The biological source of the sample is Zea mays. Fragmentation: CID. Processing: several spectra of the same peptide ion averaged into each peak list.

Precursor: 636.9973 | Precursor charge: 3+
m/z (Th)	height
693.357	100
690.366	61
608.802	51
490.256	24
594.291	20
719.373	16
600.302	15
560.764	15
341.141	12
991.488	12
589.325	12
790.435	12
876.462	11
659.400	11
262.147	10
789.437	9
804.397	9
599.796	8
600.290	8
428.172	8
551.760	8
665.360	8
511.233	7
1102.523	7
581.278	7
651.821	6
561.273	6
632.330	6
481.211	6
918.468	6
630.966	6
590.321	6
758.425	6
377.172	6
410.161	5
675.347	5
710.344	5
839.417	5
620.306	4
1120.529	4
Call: TQHNLVPQDSVTVIDSR
Probability: 99%
Also possible: none close
Modified residues: none | Chemical formula: C80H133N25O29 | Calculated mass: 1907.9701 Da | Share of listed intensity explained: 80% | Bonds covered: 11 of 16
Fragment annotation:
- y2, 262.147
- y3, 377.172
- y4, 490.256
- y5, 589.325
- y6, 690.366
- y7, 789.437
- y8, 876.462
- y9, 991.488
- y11(2+), 608.802
- b4, 481.211
- b5, 594.291
- b6, 693.357
- b8, 918.468
- b10, 1120.529
- b10(2+), 560.764
- b13(2+), 710.344
- y11-18(2+), 599.796
- y11-17(2+), 600.290
- b6-18, 675.347
- b10-18, 1102.523
- b10-18(2+), 551.760
- b12-18(2+), 651.821
- a6, 665.360
- int PQD, 341.141
- int PQDS, 428.172
- b10(2+) 13C, 561.273
- y5 13C, 590.321